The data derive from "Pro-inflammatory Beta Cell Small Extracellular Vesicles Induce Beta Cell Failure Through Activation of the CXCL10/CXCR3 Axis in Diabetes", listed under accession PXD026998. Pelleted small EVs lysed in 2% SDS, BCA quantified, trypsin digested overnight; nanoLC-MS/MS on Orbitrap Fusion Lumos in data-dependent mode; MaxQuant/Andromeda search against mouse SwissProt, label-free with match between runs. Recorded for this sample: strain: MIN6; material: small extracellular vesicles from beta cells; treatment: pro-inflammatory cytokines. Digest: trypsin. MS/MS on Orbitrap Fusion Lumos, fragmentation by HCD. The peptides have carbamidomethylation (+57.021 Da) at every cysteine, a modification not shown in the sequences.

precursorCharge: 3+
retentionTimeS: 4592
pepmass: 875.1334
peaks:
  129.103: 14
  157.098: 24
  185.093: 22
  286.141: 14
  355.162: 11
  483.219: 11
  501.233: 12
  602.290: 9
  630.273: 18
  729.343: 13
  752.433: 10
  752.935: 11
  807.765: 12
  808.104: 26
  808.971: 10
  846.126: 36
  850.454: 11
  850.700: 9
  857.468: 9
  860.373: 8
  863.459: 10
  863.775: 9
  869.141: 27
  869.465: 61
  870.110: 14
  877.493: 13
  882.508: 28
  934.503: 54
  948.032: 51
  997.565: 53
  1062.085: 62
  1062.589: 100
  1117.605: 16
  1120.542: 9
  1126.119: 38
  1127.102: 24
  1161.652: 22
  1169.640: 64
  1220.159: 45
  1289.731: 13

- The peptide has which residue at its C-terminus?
  Lysine, symbol K.

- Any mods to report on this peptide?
  None.

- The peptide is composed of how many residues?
  The peptide is 23 residues long.

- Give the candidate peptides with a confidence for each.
    SPTSQEVMFLTIQVKGPTQEFKK, probability 99%

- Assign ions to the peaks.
  y(7) at 877.493 | y(8) at 934.503 | y(9) at 1062.589 | y(10) at 1161.652 | y(11) at 1289.731 | y(13)²⁺ at 752.433 | y(14)²⁺ at 808.971 | y(15)²⁺ at 882.508 | y(16)²⁺ at 948.032 | y(17)²⁺ at 997.565 | y(18)²⁺ at 1062.085 | y(19)²⁺ at 1126.119 | y(20)²⁺ at 1169.640 | y(21)²⁺ at 1220.159 | y(22)³⁺ at 846.126 | b(2) at 185.093 | b(3) at 286.141 | b(5) at 501.233 | b(6) at 630.273 | b(7) at 729.343 | b(8) at 860.373 | b(10) at 1120.542 | y(1)-H2O at 129.103 | y(19)-NH3²⁺ at 1117.605 | b(4)-H2O at 355.162 | b(5)-H2O at 483.219 | a(2) at 157.098 | p-H2O³⁺ at 869.141 | p-NH3³⁺ at 869.465 | y(13)²⁺+i at 752.935